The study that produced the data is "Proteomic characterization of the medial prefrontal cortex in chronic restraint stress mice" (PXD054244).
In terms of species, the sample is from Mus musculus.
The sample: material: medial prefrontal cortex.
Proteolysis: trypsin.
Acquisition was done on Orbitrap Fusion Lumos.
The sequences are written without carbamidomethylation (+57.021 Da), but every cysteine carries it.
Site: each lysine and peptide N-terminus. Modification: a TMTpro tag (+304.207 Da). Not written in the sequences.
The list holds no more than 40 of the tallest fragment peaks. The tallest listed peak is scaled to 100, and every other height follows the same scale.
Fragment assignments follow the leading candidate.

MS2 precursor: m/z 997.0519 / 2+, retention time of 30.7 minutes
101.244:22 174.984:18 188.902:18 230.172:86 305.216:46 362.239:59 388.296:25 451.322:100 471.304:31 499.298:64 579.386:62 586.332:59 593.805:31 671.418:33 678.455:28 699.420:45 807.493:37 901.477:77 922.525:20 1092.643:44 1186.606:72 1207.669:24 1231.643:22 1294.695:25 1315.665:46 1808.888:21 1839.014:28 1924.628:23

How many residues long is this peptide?
Peptide length = 13 residues.

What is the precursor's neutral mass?
1992.089 Da, found by subtracting 1.00728 from the m/z and multiplying the difference by 2.

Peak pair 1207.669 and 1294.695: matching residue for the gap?
Measured gap 87.026 versus residue mass 87.032: a match to serine (S).

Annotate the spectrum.
y1 at 451.322; y2 at 579.386; y3 at 678.455; y4 at 807.493; y5 at 922.525; y7 at 1092.643; y8 at 1207.669; y9 at 1294.695; b1 at 362.239; b2 at 499.298; b3 at 586.332; b4 at 699.420; b6 at 901.477; b9 at 1186.606; b9(2+) at 593.805; b10 at 1315.665; a2 at 471.304; a4 at 671.418; tag ion at 305.216

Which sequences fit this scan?
1. GHSLSDGLDEVQK: confident

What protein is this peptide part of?
Metaxin-2 (Mtx2, O88441), residues 96 to 108.